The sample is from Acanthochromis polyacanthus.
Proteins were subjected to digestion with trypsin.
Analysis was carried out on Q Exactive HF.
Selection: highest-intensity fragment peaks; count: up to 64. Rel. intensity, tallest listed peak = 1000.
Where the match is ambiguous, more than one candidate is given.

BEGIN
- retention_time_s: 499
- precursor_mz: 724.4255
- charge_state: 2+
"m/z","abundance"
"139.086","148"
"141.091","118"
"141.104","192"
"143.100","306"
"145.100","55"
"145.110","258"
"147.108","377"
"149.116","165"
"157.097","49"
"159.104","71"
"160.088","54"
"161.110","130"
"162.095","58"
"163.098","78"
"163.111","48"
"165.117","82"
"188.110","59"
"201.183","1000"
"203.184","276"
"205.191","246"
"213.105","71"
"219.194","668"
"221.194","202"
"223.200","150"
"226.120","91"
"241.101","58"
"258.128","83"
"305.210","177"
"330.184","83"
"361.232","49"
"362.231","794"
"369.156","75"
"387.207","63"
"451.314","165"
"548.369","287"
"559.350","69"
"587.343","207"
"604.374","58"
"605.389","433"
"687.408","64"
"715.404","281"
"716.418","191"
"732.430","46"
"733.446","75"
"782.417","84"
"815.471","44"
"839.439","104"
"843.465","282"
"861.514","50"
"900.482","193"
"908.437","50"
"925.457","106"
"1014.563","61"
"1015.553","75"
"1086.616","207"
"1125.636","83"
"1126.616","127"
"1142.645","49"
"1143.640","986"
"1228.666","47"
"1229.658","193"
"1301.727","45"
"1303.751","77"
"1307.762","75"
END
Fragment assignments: [(451.31, "y1 +K(+304.21)"), (548.37, "y2 +P"), (605.39, "y3 +G"), (733.45, "y4 +Q"), (861.51, "y5 +Q"), (1086.62, "y7 +PQ"), (362.23, "b1 +(+304.21)-G"), (587.34, "b3 +PQ"), (715.40, "b4 +Q"), (843.47, "b5 +Q"), (900.48, "b6 +G"), (716.42, "y4-17"), (559.35, "a3"), (687.41, "a4"), (305.21, "whole tag")]
Putative peptide: (+304.21)-GPQQQGPK(+304.21)
Posterior probability: 0.99
PTMs: an iTRAQ 8-plex tag on the N-terminus and an iTRAQ 8-plex tag on K8 | Explained intensity: 31% | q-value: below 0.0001 | Protein: Splicing factor proline/glutamine-rich (A0A3Q1FTV8) | Organism: Acanthochromis polyacanthus | Observed mass: 1446.836 Da | Stretches of unproven order: P2-Q3